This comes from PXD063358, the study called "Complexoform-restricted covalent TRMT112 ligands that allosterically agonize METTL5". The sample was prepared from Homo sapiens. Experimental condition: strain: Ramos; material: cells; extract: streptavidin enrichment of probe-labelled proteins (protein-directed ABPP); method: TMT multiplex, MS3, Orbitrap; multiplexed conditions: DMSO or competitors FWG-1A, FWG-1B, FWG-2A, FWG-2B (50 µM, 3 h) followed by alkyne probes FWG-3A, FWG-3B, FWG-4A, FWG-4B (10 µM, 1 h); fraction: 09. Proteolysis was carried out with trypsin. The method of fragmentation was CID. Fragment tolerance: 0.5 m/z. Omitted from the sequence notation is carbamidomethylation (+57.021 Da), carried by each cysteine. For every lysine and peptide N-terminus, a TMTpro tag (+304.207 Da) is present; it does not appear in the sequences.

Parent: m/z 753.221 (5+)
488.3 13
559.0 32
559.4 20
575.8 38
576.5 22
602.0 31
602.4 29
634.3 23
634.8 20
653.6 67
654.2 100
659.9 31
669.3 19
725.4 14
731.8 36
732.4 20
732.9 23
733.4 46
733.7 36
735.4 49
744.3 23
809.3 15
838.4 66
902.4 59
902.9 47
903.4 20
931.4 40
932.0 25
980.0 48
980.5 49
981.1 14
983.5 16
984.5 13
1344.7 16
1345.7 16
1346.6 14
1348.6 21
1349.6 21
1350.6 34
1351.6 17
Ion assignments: 575.8 -> b4(2+); 669.3 -> y8(2+); 731.8 -> b7(2+); 733.4 -> y9(2+); 735.4 -> y16(3+); 809.3 -> b16(3+); 902.4 -> b10(2+); 931.4 -> y13(2+); 980.5 -> y14(2+); 1348.6 -> b6; 1349.6 -> b6 13C
Suggested sequence: YIHKPTNPDEPPVAEQPKPLYPYR 90%
Mods: only the fixed ones; Molecular formula: C157[13C]21H272N36[15N]6O46; Explained intensity: 32%; Bond coverage: 8 of 23; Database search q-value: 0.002; Protein: Centrosomal protein of 76 kDa (CEP76, Q8TAP6); Location: 431-454; Neutral mass: 3761.069 Da